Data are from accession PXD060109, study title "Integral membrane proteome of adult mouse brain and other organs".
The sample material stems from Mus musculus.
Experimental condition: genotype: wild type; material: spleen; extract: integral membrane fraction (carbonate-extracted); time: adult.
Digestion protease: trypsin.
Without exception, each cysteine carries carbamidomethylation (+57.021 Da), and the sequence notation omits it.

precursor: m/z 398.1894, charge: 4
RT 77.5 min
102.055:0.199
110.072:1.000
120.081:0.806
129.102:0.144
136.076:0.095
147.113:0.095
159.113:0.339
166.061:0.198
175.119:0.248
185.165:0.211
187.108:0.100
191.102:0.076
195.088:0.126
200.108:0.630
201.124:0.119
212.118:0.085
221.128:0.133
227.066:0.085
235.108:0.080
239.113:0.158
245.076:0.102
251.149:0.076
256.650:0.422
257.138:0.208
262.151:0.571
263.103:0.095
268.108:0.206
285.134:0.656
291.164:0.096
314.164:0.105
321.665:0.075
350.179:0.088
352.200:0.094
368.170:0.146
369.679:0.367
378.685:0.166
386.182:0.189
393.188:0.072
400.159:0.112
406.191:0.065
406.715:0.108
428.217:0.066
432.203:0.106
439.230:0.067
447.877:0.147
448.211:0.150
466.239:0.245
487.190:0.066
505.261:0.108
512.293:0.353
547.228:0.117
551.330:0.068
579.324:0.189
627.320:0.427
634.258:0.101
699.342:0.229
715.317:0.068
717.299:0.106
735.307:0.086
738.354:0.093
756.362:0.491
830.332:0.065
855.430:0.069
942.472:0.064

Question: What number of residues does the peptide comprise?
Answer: The peptide has 13 residues.

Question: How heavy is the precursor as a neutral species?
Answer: The expression (m/z − 1.00728) × 4 evaluates to 1588.728 Da.

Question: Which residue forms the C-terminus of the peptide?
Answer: Arginine, R.

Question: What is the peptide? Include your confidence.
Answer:
1. TFHFDSVEDIHSR (confidence 99%)

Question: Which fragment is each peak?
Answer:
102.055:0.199 [imm(E)]
110.072:1.000 [imm(H)]
120.081:0.806 [imm(F)]
129.102:0.144 [?]
136.076:0.095 [?]
147.113:0.095 [?]
159.113:0.339 [internal SV-28]
166.061:0.198 [?]
175.119:0.248 [y1]
185.165:0.211 [?]
187.108:0.100 [internal SV]
191.102:0.076 [y3-18(2+)]
195.088:0.126 [?]
200.108:0.630 [y3(2+)]
201.124:0.119 [?]
212.118:0.085 [?]
221.128:0.133 [a2]
227.066:0.085 [internal ED-18]
235.108:0.080 [internal FD-28]
239.113:0.158 [?]
245.076:0.102 [internal ED]
251.149:0.076 [internal IH]
256.650:0.422 [y4(2+)]
257.138:0.208 [internal FH-28]
262.151:0.571 [y2]
263.103:0.095 [internal FD]
268.108:0.206 [?]
285.134:0.656 [internal FH]
291.164:0.096 [?]
314.164:0.105 [y5(2+)]
321.665:0.075 [?]
350.179:0.088 [?]
352.200:0.094 [?]
368.170:0.146 [b3-18]
369.679:0.367 [y6-18(2+)]
378.685:0.166 [y6(2+)]
386.182:0.189 [b3]
393.188:0.072 [?]
400.159:0.112 [internal HFD]
406.191:0.065 [?]
406.715:0.108 [?]
428.217:0.066 [y7(2+)]
432.203:0.106 [internal FHF]
439.230:0.067 [?]
447.877:0.147 [y11(3+)]
448.211:0.150 [y11(3+) 13C]
466.239:0.245 [?]
487.190:0.066 [internal HFDS]
505.261:0.108 [?]
512.293:0.353 [y4]
547.228:0.117 [internal FHFD]
551.330:0.068 [?]
579.324:0.189 [?]
627.320:0.427 [y5]
634.258:0.101 [?]
699.342:0.229 [?]
715.317:0.068 [?]
717.299:0.106 [b6-18]
735.307:0.086 [b6]
738.354:0.093 [y6-18]
756.362:0.491 [y6]
830.332:0.065 [?]
855.430:0.069 [y7]
942.472:0.064 [?]

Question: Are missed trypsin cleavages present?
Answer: The peptide contains none.